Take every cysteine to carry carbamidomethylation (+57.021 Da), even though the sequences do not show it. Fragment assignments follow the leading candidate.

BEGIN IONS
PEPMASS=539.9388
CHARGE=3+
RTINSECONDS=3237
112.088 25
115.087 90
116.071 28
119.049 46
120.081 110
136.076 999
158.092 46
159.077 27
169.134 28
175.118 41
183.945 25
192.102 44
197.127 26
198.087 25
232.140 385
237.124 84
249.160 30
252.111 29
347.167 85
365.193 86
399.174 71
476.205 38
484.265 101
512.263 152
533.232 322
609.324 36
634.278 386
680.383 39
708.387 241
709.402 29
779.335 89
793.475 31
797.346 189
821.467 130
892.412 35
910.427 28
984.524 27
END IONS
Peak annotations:
imm. R-NH3 112.088
imm. F 120.081
imm. Y 136.076
y1-NH3+ 158.092
int(TG) 159.077
int(PV-CO) 169.134
y1+ 175.118
int(PV) 197.127
y2+ 232.140
int(GGH) 252.111
y3+ 347.167
b4+ 365.193
y7++ 399.174
y4+ 476.205
a5+ 484.265
b5+ 512.263
y5+ 533.232
y6+ 634.278
a7+ 680.383
b7+ 708.387
y7-H2O+ 779.335
a8+ 793.475
y7+ 797.346
b8+ 821.467
y8-H2O+ 892.412
y8+ 910.427
b9+ 984.524
Best match: LGGHFPVLYTGEN(deam)GR (very high)
Formula: C73H108N20O22; Precursor error: -0.1 ppm; Bond coverage: 10 of 14; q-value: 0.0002; From protein: Glycine dehydrogenase (decarboxylating) (gcvP, A0A4Y4BAK5); Protein positions: 803-817; Stretches of unproven order: L1-H4, P6-V7

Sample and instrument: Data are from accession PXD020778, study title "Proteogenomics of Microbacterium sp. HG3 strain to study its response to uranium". Sampled organism(s): Microbacterium sp. The sample: strain: HG3. Enzymatic digestion was performed using trypsin. The mass spectrometer was Q Exactive HF.